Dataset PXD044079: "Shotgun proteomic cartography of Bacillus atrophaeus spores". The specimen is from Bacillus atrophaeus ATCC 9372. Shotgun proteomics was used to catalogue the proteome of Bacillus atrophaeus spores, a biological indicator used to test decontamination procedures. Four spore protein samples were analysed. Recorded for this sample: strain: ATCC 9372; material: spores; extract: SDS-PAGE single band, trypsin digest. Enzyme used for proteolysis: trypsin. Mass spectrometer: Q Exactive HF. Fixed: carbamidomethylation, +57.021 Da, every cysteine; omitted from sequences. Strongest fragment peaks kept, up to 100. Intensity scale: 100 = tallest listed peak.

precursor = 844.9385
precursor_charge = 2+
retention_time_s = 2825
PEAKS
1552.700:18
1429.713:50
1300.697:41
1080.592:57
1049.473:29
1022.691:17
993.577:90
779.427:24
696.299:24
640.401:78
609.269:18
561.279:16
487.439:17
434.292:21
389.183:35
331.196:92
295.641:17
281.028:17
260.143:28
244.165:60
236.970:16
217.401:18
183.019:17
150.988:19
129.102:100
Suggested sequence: MKEGYSPQQPIVSPK, confident
Calculated monoisotopic mass: 1687.8603 Da | Mass error: +1.2 ppm | Intensity explained: 79% | Bond coverage: 8 of 14 | Protein match: YbbR-like domain-containing protein (BATR1942_19535, A0ABN3ZH51) | Position in protein: 155-169 | Protein's organism: Bacillus atrophaeus | Neutral mass: 1687.862 Da
Labelled peaks: 129.102: y1-H2O, 244.165: y2, 260.143: b2, 331.196: y3, 389.183: b3, 609.269: b5, 640.401: y6, 696.299: b6, 779.427: y14++, 993.577: y9, 1049.473: b9, 1080.592: y10, 1300.697: y12, 1429.713: y13